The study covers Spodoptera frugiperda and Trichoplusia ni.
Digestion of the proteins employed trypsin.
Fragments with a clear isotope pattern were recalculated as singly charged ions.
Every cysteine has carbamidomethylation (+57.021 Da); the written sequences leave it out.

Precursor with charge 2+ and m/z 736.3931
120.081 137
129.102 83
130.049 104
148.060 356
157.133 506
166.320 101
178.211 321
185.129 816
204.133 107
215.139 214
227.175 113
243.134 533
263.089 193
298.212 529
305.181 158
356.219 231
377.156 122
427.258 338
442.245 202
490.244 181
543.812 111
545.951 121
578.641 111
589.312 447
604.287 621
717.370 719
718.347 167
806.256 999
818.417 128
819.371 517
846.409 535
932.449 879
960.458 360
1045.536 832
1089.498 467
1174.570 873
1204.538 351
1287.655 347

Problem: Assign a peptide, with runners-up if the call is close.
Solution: ALLELLDDFHTGK (99%)

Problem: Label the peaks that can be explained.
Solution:
  120.081 immonium F
  129.102 y1-H2O
  157.133 a2
  185.129 b2
  204.133 y2
  215.139 int LE-CO
  227.175 int LL
  243.134 int LE
  298.212 b3
  305.181 y3
  356.219 int LLE
  427.258 b4
  442.245 y4
  589.312 y5
  819.371 y7
  932.449 y8
  1045.536 y9
  1174.570 y10
  1287.655 y11

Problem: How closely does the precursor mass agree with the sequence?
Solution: Expected m/z 736.3932; deviation -0.1 ppm.